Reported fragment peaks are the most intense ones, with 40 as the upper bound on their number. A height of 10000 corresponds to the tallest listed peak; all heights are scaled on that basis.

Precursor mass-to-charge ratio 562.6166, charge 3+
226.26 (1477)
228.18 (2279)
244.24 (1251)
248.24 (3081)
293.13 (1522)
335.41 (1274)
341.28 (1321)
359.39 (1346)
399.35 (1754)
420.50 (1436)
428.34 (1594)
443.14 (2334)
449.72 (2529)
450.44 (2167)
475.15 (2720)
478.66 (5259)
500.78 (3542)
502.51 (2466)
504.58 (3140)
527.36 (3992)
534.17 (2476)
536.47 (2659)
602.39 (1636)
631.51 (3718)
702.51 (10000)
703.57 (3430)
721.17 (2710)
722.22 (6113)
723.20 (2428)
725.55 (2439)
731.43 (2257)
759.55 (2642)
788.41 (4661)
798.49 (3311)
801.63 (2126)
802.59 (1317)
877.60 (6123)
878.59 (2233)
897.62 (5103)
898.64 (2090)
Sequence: [+57.0215]-GEDKDEGPVAEQVKK 0.50 / GE[+57.0215]DKDEGPVAEQVKK 0.20
Neutral mass: 1684.828 Da
Matched peaks for the leading candidate:
- y6+, 702.51
- y13++, 722.22
- y9++, 478.66
- b7+, 788.41
- y5+, 631.51
- y6+ isotope, 703.57
- y4+, 502.51
- b6+, 731.43
- y7+, 801.63
- b5+, 602.39
- b2-H2O+, 226.26
- b3-H2O+, 341.28
- y7+ isotope, 802.59
- b2+, 244.24

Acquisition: The biological source of the sample is Homo sapiens. Sample details: strain: MDA-MB-231; material: cells; extract: avidin pulldown of biotinylated proteins. Proteins were subjected to digestion with trypsin. Data acquired on LTQ Orbitrap Velos. The fragment scans are low resolution (about ±0.5 m/z).